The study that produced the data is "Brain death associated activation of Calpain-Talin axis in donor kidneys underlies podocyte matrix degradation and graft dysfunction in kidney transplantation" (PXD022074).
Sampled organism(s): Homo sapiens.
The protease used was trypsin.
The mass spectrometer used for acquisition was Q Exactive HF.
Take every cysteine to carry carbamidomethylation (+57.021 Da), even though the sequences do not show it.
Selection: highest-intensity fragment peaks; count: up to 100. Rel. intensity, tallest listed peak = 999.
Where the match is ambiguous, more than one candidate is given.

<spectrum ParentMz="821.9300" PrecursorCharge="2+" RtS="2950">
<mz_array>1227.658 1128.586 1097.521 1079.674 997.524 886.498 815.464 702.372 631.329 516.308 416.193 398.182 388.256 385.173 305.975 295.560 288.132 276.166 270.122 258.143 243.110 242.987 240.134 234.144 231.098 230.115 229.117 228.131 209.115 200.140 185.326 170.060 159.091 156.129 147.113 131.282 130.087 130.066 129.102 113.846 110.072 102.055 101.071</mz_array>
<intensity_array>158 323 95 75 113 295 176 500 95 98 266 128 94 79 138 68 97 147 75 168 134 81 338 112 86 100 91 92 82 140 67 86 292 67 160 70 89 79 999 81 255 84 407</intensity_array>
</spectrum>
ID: WTQVNQAIADQLQK (99%)
Mods: none | Calculated mass: 1641.8475 Da | Precursor error: -1.2 ppm | Matched intensity: 66% | Bond coverage: 10 of 13 | Source protein: Nesprin-2 (SYNE2, Q8WXH0) | Location: 5366-5379 | Taxon: Homo sapiens | Stretches of unproven order: W1-T2, N5-Q6, L12-Q13
What each peak is: 101.07: Imm-Q, 129.10: y1-H2O, 130.09: y1-NH3, 147.11: y1, 159.09: Imm-W, 200.14: int. QV-CO, 228.13: int. QV, 258.14: y2-NH3, 270.12: b2-H2O, 288.13: b2, 388.26: y3, 398.18: b3-H2O, 416.19: b3, 516.31: y4, 631.33: y5, 702.37: y6, 815.46: y7, 886.50: y8, 997.52: y9-NH3, 1128.59: y10, 1227.66: y11